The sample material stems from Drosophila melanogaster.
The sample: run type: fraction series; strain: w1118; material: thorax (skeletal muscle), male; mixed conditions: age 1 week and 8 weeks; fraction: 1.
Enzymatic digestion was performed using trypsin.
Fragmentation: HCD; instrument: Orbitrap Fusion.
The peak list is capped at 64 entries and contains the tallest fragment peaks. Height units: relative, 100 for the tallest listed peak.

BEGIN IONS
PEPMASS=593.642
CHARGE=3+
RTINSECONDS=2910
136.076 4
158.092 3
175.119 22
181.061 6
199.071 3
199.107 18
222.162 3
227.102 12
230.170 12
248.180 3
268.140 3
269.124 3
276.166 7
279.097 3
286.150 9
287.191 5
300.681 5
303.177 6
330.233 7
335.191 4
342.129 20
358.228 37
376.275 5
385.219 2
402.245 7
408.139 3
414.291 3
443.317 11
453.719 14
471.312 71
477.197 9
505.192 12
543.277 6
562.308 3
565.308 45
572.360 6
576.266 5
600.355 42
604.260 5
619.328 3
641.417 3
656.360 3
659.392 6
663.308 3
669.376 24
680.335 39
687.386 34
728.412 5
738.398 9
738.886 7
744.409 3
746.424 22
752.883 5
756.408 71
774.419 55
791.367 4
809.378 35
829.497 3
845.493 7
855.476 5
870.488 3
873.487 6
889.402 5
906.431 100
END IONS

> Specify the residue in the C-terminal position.
It is arginine (R).

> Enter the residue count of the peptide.
Peptide length = 14 residues.

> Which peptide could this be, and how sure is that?
(tmt)-GAIESSVPEDYVQR (0.99)

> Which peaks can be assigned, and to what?
175.12 [y1], 303.18 [y2], 402.25 [y3], 565.31 [y4], 680.34 [y5], 809.38 [y6], 906.43 [y7], 453.72 [y7++], 287.19 [b1], 358.23 [b2], 471.31 [b3], 600.36 [b4], 687.39 [b5], 774.42 [b6], 873.49 [b7], 158.09 [y1-NH3], 286.15 [y2-NH3], 385.22 [y3-NH3], 663.31 [y5-NH3], 791.37 [y6-H2O], 889.40 [y7-NH3], 669.38 [b5-H2O], 756.41 [b6-H2O], 855.48 [b7-H2O], 330.23 [a2], 443.32 [a3], 572.36 [a4], 659.39 [a5], 746.42 [a6], 845.49 [a7], 199.11 [int. PE-CO], 227.10 [int. PE], 279.10 [int. DY], 342.13 [int. PED], 408.14 [int. EDY], 505.19 [int. PEDY], 604.26 [int. PEDYV], 136.08 [imm Y], 230.17 [tag ion]

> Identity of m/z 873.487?
At m/z 873.487 the ion is b7, which denotes the first 7 residues (GAIESSV), charge 1+.